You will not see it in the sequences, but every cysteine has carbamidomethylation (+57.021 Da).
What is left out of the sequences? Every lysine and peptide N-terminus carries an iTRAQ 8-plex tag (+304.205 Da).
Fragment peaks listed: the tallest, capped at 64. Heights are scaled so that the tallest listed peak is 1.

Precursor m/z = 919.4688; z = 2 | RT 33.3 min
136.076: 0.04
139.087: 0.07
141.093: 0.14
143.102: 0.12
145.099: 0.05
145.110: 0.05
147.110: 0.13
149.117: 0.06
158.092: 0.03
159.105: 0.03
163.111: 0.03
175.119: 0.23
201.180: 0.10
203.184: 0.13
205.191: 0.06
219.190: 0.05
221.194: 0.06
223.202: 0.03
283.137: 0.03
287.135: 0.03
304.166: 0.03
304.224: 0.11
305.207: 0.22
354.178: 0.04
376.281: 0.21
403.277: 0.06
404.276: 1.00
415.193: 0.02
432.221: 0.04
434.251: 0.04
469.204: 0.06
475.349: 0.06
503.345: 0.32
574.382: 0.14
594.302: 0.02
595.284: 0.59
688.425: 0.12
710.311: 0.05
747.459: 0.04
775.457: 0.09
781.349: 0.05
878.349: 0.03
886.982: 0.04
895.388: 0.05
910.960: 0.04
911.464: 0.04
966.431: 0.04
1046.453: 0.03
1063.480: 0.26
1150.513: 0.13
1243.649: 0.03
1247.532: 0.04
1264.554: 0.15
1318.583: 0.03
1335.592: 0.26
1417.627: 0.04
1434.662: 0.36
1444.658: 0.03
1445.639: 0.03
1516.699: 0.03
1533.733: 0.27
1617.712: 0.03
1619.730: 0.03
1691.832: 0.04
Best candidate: VVANSPANADYQER (0.99)
Chemical formula: C71[13C]7H124N23[15N]O27 | Matched intensity: 69% | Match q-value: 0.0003 | Measured neutral mass: 1836.923 Da
Fragment assignments: 136.076 is imm. Y, 158.092 is y1-NH3, 175.119 is y1, 283.137 is int. PAN, 287.135 is y2-NH3, 304.166 is y2, 354.178 is int. PANA, 376.281 is a1, 404.276 is b1, 415.193 is y3-NH3, 432.221 is y3, 469.204 is int. PANAD, 475.349 is a2, 503.345 is b2, 574.382 is b3, 595.284 is y4, 688.425 is b4, 710.311 is y5, 775.457 is b5, 781.349 is y6, 895.388 is y7, 910.960 is parent-NH3 2+, 911.464 is parent-NH3 2+ iso1, 966.431 is y8, 1046.453 is y9-NH3, 1063.480 is y9, 1150.513 is y10, 1243.649 is b10, 1247.532 is y11-NH3, 1264.554 is y11, 1318.583 is y12-NH3, 1335.592 is y12, 1417.627 is y13-NH3, 1434.662 is y13

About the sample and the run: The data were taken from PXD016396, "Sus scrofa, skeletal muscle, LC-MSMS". The sample is from Sus scrofa domesticus. Muscle lysed in SDS/urea buffer with PMSF, reduced with TCEP, alkylated with iodoacetamide, trypsin digested, iTRAQ 8-plex labelled, pooled and fractionated; nano-LC-MS/MS on an Orbitrap instrument. Recorded for this sample: run type: fraction series; strain: Duroc x Landrace x Large White crossbred; material: longissimus dorsi skeletal muscle; multiplexed diets: control (1.31% lysine), lysine deficiency (0.83% lysine), lysine rescue, pooled reference; fraction: 8. Cleaved with trypsin. Instrument: Orbitrap Fusion (fragmentation by HCD).